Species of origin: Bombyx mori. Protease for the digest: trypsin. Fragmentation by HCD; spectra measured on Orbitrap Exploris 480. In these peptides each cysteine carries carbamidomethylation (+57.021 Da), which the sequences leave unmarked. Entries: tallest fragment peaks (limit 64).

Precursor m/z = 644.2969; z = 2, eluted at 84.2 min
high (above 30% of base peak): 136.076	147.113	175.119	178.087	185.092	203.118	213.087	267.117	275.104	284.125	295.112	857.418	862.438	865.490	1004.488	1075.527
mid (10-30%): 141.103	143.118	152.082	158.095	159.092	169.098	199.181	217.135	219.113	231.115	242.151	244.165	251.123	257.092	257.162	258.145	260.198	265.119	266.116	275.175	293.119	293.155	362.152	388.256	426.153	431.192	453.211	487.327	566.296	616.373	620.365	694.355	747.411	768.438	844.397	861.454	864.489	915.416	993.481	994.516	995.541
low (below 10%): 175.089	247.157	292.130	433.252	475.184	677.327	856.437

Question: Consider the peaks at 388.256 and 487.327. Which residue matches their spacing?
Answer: The gap amounts to 99.071; the matching residue is valine (V) at residue mass 99.068.

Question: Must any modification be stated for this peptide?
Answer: Yes, specifically oxidation on M1 and deamidation on N4.

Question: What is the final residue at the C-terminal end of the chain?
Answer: K, that is, lysine.

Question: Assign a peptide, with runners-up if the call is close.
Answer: M[Oxidation]FMN[Deamidated]MEVLQK [95%]

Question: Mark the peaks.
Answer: a2 at 267.117, y1 at 147.113, b2 at 295.112, y7 at 862.438, y2-NH3 at 258.145, y3 at 388.256, y8 at 993.481, b3 at 426.153, y2 at 275.175, y2-H2O at 257.162, y6 at 747.411, y4 at 487.327, y5 at 616.373, b2-CH4SO at 231.115, b3-CH4SO at 362.152

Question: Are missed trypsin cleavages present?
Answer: Missed sites: 0.

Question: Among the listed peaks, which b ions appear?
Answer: b2 and b3.

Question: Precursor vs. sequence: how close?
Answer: Error +6.5 ppm vs. calculated m/z 644.2927.